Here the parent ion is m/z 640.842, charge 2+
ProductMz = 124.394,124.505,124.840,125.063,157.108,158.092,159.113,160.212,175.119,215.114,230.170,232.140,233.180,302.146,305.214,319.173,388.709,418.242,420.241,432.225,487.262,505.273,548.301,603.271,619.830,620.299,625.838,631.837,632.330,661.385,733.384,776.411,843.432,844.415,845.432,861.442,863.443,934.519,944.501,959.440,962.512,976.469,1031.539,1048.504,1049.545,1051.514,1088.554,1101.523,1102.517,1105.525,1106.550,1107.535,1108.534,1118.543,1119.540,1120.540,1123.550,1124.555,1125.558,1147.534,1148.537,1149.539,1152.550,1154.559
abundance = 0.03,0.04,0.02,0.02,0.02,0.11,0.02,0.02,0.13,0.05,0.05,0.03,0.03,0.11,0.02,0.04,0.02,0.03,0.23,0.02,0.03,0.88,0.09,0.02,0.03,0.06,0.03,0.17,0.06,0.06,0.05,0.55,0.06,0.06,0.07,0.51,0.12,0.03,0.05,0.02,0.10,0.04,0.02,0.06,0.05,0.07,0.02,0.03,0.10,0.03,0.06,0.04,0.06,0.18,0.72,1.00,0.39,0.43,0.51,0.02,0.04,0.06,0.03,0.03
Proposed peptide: [+304.2071]-DQLDSVSGR (confidence 99%)
Modified residues: a TMTpro tag on the N-terminus
Chemical formula: C46[13C]7H90N14[15N]2O20
Calculated monoisotopic mass: 1279.6693 Da
Cleavages seen: 8 of 8
Protein's organism: Mus musculus
Precursor neutral mass: 1279.669 Da
Matched peaks:
175.119  y1
232.140  y2
319.173  y3
418.242  y4
505.273  y5
620.299  y6
733.384  y7
861.442  y8
420.241  b1
548.301  b2
661.385  b3
776.411  b4
863.443  b5
962.512  b6
1049.545  b7
157.108  y1-H2O
158.092  y1-NH3
215.114  y2-NH3
302.146  y3-NH3
487.262  y5-H2O
603.271  y6-NH3
843.432  y8-H2O
844.415  y8-NH3
845.432  b5-H2O
944.501  b6-H2O
1031.539  b7-H2O
1088.554  b8-H2O
934.519  a6
631.837  p-H2O^2+
632.330  p-NH3^2+
305.214  cleaved tag

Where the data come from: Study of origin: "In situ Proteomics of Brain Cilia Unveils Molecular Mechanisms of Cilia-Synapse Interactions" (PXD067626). The biological material was derived from Mus musculus. Experimental condition: extract: streptavidin-enriched biotinylated proteins; fraction: fraction 2. Proteins were cut into peptides with trypsin. Fragmentation mode: HCD.